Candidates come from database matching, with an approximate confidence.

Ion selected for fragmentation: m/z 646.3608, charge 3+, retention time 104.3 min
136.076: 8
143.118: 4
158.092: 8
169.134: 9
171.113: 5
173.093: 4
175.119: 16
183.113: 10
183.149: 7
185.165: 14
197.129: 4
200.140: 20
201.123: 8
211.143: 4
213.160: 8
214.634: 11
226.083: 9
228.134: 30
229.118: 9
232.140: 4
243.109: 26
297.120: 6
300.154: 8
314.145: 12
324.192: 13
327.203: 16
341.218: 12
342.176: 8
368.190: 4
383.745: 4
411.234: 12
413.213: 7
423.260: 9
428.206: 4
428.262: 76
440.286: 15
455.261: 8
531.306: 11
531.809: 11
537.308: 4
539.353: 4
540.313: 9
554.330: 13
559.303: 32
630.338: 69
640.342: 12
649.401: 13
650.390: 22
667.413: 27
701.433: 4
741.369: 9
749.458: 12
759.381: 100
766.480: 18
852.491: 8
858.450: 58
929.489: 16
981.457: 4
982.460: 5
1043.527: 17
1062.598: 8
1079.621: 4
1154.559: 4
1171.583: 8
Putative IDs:
1. QVLVNLVQNAVEAMPVGR - 99%
PTMs: none | Calculated monoisotopic mass: 1936.0564 Da | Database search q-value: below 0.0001
Ion assignments:
759.381 y7
428.262 y4
630.338 y6
858.450 y8
559.303 y5
228.134 b2
667.413 b6
243.109 int. QN
650.390 b6-NH3
200.140 a2
766.480 b7
1043.527 y10
929.489 y9
327.203 int. LVN
175.119 y1
440.286 b4
185.165 int. VL-CO
554.330 b5
649.401 b6-H2O
324.192 b3-NH3
411.234 y4-NH3
314.145 int. QNA
749.458 b7-NH3
341.218 b3
214.634 y4++
229.118 int. VE
423.260 b4-NH3
169.134 int. PV-CO
741.369 y7-H2O
1062.598 b10-NH3
213.160 int. VL
201.123 int. VE-CO
300.154 int. AVE
455.261 int. NLVQ
342.176 int. VQN
158.092 y1-NH3
1171.583 y11
413.213 int. VQNA
171.113 int. AV
1079.621 b10
232.140 y2
143.118 int. AV-CO
197.129 int. PV
1154.559 y11-NH3

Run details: Organism: Myxococcus xanthus DK 1622. Sample details: strain: DK1622 derivative. Digest: trypsin. Measured on Q Exactive.